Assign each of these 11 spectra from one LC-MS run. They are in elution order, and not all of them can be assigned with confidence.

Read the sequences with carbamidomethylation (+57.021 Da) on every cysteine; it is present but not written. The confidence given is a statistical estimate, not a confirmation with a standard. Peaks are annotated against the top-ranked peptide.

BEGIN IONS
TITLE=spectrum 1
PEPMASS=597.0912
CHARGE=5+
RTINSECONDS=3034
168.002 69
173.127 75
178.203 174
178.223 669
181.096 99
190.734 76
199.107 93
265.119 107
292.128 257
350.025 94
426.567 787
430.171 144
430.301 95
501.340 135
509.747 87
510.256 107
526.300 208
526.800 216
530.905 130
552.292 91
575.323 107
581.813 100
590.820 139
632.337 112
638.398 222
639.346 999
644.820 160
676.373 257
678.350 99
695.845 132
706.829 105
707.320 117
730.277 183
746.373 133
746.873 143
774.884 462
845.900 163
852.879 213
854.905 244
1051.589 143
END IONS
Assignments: 265.119 = a(2), 426.567 = y(12) 3+, 430.171 = b(3), 430.301 = y(4), 501.340 = y(5), 526.300 = y(10) 2+, 526.800 = y(10) 2+ isotope, 581.813 = y(11)-H2O 2+, 590.820 = y(11) 2+, 638.398 = y(6), 639.346 = y(12) 2+, 730.277 = b(6), 852.879 = b(14) 2+, 1051.589 = y(10)
Ranking:
1. YEHANDDKSSLK(+114.04)SDPEGENIHAGLLK [0.45]
2. YEHANDDK(+114.04)SSLKSDPEGENIHAGLLK [0.45]
Species: Homo sapiens

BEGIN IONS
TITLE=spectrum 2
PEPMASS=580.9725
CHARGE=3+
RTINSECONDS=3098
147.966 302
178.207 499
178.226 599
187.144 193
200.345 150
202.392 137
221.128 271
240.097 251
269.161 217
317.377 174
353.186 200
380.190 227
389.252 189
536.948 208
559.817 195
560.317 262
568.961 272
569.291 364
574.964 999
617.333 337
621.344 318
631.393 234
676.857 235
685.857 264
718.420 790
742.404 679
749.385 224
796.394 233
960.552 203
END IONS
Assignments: 240.097 = b(2)-H2O, 269.161 = y(2), 353.186 = b(3)-H2O, 380.190 = int(LEH), 574.964 = prec-H2O 3+, 621.344 = y(9) 2+, 676.857 = y(10)-H2O 2+, 685.857 = y(10) 2+, 742.404 = y(11) 2+, 749.385 = y(6), 796.394 = b(12)-H2O 2+
Ranking:
1. EQLEHIK(+114.04)THELHL [0.90]
Chemical formula: C76H121N23O24 | Share of listed intensity explained: 42% | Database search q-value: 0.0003 | Species: Homo sapiens

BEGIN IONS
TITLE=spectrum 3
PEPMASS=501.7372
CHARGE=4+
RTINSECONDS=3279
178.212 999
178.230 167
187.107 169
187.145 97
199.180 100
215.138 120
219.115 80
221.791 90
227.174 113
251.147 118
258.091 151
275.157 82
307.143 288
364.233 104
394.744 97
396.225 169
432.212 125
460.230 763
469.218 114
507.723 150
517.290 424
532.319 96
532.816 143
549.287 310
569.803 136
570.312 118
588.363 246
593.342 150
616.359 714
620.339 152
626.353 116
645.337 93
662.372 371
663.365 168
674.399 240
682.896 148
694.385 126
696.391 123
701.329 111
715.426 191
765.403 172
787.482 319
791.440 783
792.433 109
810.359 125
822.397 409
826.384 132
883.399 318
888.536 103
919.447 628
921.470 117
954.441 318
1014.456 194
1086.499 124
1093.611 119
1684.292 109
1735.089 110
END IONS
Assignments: 307.143 = y(2), 460.230 = y(6) 2+, 507.723 = b(10) 2+, 549.287 = y(3), 645.337 = y(4)-NH3, 662.372 = y(4), 810.359 = b(8), 822.397 = y(5), 919.447 = y(6), 1014.456 = b(10)
Ranking:
1. MGLGHEQGFGAPCLK(+114.04)CK [0.90]
Chemical formula: C84H134N26O25S3 | Share of listed intensity explained: 27% | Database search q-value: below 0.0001 | Species: Homo sapiens

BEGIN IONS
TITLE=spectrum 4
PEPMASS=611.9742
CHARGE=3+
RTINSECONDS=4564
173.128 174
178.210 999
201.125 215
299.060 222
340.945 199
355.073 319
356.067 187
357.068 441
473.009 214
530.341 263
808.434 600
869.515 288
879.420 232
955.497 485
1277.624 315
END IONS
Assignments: 530.341 = y(3), 808.434 = y(5), 879.420 = b(7), 955.497 = y(6)
Ranking:
1. VHFFNSFFYDK(+114.04)LR [0.90]
Chemical formula: C89H120N22O21 | Share of listed intensity explained: 31% | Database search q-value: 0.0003 | Species: Homo sapiens

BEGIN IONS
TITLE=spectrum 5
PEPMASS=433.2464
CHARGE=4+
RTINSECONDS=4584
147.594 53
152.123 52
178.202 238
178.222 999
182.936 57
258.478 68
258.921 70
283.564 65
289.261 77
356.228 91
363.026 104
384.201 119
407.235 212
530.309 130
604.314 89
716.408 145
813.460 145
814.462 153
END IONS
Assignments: 356.228 = b(2), 384.201 = int(VFH), 407.235 = y(7) 2+, 530.309 = y(4), 716.408 = y(6), 813.460 = y(7), 814.462 = y(7) isotope
Ranking:
1. K(+114.04)LYGLLDPSVFHVK [0.90]
Chemical formula: C82H128N20O21 | Share of listed intensity explained: 35% | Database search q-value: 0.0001 | Species: Homo sapiens

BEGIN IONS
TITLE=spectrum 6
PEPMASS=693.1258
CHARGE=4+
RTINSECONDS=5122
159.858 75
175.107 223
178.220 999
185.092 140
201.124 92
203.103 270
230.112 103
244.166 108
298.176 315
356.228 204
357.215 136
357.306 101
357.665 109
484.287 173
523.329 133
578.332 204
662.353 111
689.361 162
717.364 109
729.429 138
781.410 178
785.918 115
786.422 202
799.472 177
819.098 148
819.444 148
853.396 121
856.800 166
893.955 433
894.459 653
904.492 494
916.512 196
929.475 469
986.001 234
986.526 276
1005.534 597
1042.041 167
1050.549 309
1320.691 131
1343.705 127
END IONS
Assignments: 175.107 = a(2), 185.092 = b(2)-H2O, 201.124 = int(IS), 203.103 = b(2), 230.112 = int(TQ), 298.176 = b(3)-H2O, 356.228 = y(3)-H2O, 357.215 = y(3)-NH3, 484.287 = int(LK(+114.04)Q), 578.332 = y(5), 689.361 = y(6)-NH3, 785.918 = y(14) 2+, 786.422 = y(14) 2+ isotope, 799.472 = b(6), 893.955 = y(16) 2+, 894.459 = y(16) 2+ isotope, 904.492 = y(8), 929.475 = y(17) 2+, 1005.534 = y(9)
Ranking:
1. TTLLK(+114.04)QLASEDISHITPTQGFNIK [0.90]
Chemical formula: C122H201N33O40 | Share of listed intensity explained: 56% | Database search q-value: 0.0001 | Species: Homo sapiens

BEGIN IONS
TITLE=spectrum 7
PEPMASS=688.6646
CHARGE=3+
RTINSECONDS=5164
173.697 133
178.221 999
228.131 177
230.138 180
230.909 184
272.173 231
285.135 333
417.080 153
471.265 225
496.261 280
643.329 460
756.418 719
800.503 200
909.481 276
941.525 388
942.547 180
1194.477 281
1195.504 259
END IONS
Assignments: -
Ranking: unknown

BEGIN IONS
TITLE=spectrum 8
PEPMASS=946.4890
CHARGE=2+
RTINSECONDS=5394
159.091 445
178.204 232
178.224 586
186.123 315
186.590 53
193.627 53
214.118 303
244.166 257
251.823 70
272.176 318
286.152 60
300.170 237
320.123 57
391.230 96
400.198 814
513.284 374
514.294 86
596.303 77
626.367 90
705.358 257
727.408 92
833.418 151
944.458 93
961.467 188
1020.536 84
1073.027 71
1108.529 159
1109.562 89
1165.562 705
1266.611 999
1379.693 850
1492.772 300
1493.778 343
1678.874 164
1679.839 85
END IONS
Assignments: -
Ranking: unassigned

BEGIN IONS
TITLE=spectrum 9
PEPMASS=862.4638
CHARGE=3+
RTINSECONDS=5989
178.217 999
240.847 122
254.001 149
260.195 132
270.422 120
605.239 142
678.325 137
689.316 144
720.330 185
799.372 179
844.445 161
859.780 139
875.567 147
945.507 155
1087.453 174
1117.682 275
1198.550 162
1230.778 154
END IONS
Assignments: 260.195 = y(2), 678.325 = b(11) 2+, 799.372 = b(13) 2+, 875.567 = y(7), 1117.682 = y(9), 1230.778 = y(10)
Ranking:
1. K(+114.04)PLHYAADCGQLEILEFLLLK [0.90]
Chemical formula: C119H189N29O33S | Share of listed intensity explained: 28% | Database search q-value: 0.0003 | Species: Homo sapiens

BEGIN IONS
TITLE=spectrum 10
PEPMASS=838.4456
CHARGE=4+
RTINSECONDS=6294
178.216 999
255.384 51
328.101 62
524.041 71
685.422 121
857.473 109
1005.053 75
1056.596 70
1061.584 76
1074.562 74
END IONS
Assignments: 685.422 = y(7), 857.473 = y(9), 1005.053 = y(19) 2+, 1061.584 = y(20) 2+
Ranking:
1. SALANQIDWTEIGLIVK(+114.04)EAQAQGDPVASAIK [0.60]
2. something unlisted [0.40]

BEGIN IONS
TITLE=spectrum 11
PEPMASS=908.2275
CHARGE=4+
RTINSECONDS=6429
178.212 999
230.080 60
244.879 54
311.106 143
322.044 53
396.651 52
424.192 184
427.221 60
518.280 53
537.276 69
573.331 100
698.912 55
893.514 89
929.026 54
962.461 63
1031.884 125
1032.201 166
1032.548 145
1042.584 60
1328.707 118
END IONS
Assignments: 311.106 = b(2), 424.192 = b(3), 427.221 = int(PETV), 537.276 = b(4), 573.331 = y(5), 1031.884 = y(26) 3+
Ranking:
1. YM(+15.99)LLPNQVWDSIIQQATK(+114.04)NVDILKDPETVK [0.35]
2. YM(+15.99)LLPNQVWDSIIQQATKNVDILK(+114.04)DPETVK [0.25]
3. something unlisted [0.40]

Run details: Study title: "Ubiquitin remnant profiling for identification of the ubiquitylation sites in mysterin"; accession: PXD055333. The sample was sourced from Homo sapiens. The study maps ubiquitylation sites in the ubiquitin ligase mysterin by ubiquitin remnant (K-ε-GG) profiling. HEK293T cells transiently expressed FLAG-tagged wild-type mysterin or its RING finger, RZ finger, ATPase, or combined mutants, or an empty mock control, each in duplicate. The digestion used trypsin. Fragmentation by HCD; spectra measured on Orbitrap Fusion Lumos.